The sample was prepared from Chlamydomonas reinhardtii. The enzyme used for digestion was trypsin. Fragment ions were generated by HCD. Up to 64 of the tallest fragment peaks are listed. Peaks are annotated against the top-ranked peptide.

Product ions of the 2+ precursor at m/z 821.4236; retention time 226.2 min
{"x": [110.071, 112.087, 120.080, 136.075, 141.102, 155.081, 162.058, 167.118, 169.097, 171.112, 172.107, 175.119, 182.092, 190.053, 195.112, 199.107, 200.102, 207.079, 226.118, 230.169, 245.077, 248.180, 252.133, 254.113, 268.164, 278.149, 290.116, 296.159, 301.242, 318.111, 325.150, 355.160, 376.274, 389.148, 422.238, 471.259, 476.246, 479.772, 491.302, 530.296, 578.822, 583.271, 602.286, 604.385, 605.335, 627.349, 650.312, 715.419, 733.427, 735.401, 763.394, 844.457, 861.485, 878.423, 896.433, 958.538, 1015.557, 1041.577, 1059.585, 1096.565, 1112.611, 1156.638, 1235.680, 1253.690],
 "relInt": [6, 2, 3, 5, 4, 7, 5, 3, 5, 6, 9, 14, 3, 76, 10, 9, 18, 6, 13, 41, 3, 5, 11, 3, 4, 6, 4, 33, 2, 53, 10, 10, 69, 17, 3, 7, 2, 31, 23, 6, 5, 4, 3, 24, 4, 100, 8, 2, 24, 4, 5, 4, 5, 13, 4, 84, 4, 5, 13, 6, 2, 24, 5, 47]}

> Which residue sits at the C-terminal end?
K (lysine).

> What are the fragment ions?
| m/z | ion |
|---|---|
| 376.274 | y1 |
| 491.302 | y2 |
| 604.385 | y3 |
| 733.427 | y4 |
| 861.485 | y5 |
| 958.538 | y6 |
| 479.772 | y6(2+) |
| 1059.585 | y7 |
| 530.296 | y7(2+) |
| 1156.638 | y8 |
| 578.822 | y8(2+) |
| 1253.690 | y9 |
| 627.349 | y9(2+) |
| 190.053 | b1 |
| 318.111 | b2 |
| 389.148 | b3 |
| 715.419 | y4-H2O |
| 844.457 | y5-NH3 |
| 471.259 | y6-NH3(2+) |
| 1041.577 | y7-H2O |
| 1235.680 | y9-H2O |
| 254.113 | b2-CH4SO |
| 325.150 | b3-CH4SO |
| 162.058 | a1 |
| 290.116 | a2 |
| 141.102 | internal AP-CO |
| 167.118 | internal PP-CO |
| 169.097 | internal AP |
| 171.112 | internal PT-CO |
| 172.107 | internal QA-CO |
| 195.112 | internal PP |
| 199.107 | internal PT |
| 200.102 | internal QA |
| 226.118 | internal PQ |
| 278.149 | internal PPT-H2O |
| 296.159 | internal PPT |
| 355.160 | internal PQE |
| 583.271 | internal PQELD |
| 650.312 | internal PPTPQE |
| 230.169 | tag ion |

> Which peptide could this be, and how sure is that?
(ac)-M(ox)QAPPTPQELDK(tmt), 0.99

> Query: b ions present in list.
b1, b2 and b3.

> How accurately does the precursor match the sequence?
The deviation from the calculated m/z of 821.4214 is +2.7 ppm.

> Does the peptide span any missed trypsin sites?
Count: 0.

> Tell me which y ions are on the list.
y1, y2, y3, y4, y5, y6, y7, y8 and y9.